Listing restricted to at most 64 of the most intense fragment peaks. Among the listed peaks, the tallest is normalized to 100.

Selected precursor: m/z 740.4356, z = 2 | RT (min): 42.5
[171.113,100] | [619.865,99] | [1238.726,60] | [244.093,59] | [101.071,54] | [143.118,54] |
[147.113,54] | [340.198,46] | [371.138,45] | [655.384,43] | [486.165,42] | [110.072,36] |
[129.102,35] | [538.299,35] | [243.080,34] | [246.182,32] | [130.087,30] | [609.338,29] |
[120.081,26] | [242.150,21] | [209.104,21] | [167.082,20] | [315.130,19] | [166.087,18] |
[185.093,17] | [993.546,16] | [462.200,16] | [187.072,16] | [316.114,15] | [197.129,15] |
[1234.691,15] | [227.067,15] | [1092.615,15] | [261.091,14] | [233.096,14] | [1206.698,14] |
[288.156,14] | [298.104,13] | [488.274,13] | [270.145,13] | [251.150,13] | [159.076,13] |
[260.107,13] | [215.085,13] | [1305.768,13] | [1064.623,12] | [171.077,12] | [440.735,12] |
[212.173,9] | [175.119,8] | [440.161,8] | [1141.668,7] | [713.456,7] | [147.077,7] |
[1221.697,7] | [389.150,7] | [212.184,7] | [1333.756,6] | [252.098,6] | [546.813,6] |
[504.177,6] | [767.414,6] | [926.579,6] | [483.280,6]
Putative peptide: GLAPSQGRPGLSLVK
Confidence: very strong, 99%
Modifications: none; Matched intensity: 47%; Bond coverage: 7 of 14; Source protein: Collagen alpha-1(VI) chain (COL6A1, P12109); Species: Homo sapiens; Precursor neutral mass: 1478.857 Da; Order not shown by the fragments: G1-L2, S5-Q6, G7-R8, P9-L13
Assigned peaks:
* 101.071 = immonium Q
* 129.102 = y1-H2O
* 130.087 = y1-NH3
* 143.118 = a2
* 147.113 = y1
* 171.113 = b2
* 242.150 = b3
* 246.182 = y2
* 609.338 = b13-NH3²⁺
* 619.865 = y12²⁺
* 655.384 = y13²⁺
* 713.456 = y7
* 767.414 = b8
* 926.579 = y9
* 1141.668 = y11
* 1206.698 = a13
* 1221.697 = y12-NH3
* 1234.691 = b13
* 1238.726 = y12
* 1305.768 = a14
* 1333.756 = b14

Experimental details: Taxonomy: Homo sapiens. Conditions of this sample: material: brain microvessels; extract: tryptic peptides (FASP). Proteins were subjected to digestion with trypsin. The peptide ions were fragmented by HCD; the mass spectrometer was Q Exactive HF.